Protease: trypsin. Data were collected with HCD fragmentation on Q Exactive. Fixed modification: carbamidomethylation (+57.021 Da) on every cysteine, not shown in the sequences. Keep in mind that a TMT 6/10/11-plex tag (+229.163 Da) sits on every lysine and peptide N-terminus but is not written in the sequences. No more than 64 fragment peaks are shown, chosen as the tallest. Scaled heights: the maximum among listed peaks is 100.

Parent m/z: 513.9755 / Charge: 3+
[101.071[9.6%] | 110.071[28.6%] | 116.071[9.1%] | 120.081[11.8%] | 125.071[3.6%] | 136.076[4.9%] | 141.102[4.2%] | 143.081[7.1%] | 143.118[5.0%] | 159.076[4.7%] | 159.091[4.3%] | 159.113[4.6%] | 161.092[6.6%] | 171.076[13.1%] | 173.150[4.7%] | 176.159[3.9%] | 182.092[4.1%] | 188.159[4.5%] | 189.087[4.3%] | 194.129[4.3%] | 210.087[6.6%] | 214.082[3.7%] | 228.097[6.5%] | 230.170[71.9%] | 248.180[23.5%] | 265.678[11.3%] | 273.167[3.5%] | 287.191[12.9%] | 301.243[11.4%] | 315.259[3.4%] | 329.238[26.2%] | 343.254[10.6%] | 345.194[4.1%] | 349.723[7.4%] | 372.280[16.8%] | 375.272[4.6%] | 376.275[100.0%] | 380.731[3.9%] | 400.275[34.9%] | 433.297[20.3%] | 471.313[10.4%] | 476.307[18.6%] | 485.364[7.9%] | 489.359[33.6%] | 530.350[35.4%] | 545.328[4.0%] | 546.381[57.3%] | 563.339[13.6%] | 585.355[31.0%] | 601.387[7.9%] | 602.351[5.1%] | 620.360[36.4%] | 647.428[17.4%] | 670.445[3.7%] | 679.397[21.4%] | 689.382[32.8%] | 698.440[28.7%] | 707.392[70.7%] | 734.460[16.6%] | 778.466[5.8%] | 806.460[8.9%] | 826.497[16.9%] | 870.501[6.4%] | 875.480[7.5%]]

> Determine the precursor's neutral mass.
1538.905 Da, the result of (m/z minus 1.00728) times 3.

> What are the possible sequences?
#1 VFSGSVSTGLK, 0.99

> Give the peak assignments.
376.275 [y1]; 489.359 [y2]; 546.381 [y3]; 647.428 [y4]; 734.460 [y5]; 329.238 [b1]; 476.307 [b2]; 563.339 [b3]; 620.360 [b4]; 707.392 [b5]; 806.460 [b6]; 545.328 [b3-H2O]; 602.351 [b4-H2O]; 689.382 [b5-H2O]; 875.480 [b7-H2O]; 301.243 [a1]; 679.397 [a5]; 778.466 [a6]; 159.076 [internal TG]; 161.092 [internal ST-CO]; 171.076 [internal ST-H2O]; 189.087 [internal ST]; 120.081 [immonium F]; 230.170 [tag ion]

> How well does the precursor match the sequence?
Computed m/z 513.9764, giving -1.8 ppm error.